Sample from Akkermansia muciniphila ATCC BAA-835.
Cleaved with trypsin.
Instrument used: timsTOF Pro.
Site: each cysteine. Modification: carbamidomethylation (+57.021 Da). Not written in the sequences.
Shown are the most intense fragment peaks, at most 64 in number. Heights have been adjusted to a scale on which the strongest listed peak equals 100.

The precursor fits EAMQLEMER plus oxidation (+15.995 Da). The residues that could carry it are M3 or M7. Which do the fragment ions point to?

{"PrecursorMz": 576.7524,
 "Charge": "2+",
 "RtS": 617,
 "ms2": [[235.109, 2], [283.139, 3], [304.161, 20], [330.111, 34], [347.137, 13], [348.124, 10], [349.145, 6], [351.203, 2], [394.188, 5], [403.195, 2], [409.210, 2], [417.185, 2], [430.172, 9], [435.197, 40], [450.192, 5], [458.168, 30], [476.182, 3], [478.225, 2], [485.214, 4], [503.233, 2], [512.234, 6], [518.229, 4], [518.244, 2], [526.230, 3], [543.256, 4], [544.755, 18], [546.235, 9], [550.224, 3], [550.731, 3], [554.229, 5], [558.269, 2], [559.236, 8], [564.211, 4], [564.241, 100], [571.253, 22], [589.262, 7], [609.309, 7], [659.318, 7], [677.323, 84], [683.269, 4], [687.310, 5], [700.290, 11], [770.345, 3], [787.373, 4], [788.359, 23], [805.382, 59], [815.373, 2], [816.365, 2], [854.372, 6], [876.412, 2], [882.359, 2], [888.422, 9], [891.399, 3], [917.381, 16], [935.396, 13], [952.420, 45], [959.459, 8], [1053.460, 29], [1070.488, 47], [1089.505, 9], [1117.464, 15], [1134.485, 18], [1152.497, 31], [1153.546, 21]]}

Supporting ion data: y4 at 564.241, y5 at 677.323 and y6 at 805.382. Fit: M3, not M7. M3 is the modified position, so the peptide reads EAM(+15.99)QLEMER.

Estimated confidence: 99%
Fragment matches:
m/z 564.241: y4
m/z 677.323: y5
m/z 805.382: y6
m/z 952.420: y7
m/z 435.197: y3
m/z 330.111: b3-H2O
m/z 1152.497: p
m/z 458.168: b4-H2O
m/z 788.359: y6-NH3
m/z 571.253: b5-H2O
m/z 304.161: y2
m/z 544.755: p-CH4SO^2+
m/z 347.137: int AM(+15.99)Q
m/z 935.396: y7-NH3
m/z 700.290: b6-H2O
m/z 348.124: b3
m/z 546.235: y4-H2O
m/z 888.422: y7-CH4SO
m/z 959.459: y8-CH4SO
m/z 589.262: b5
m/z 659.318: y5-H2O
m/z 512.234: y8^2+
m/z 394.188: y6-H2O^2+
m/z 787.373: y6-H2O
m/z 518.229: int M(+15.99)QLE
m/z 476.182: b4
m/z 503.233: y8-H2O^2+
m/z 403.195: y6^2+
m/z 417.185: y3-H2O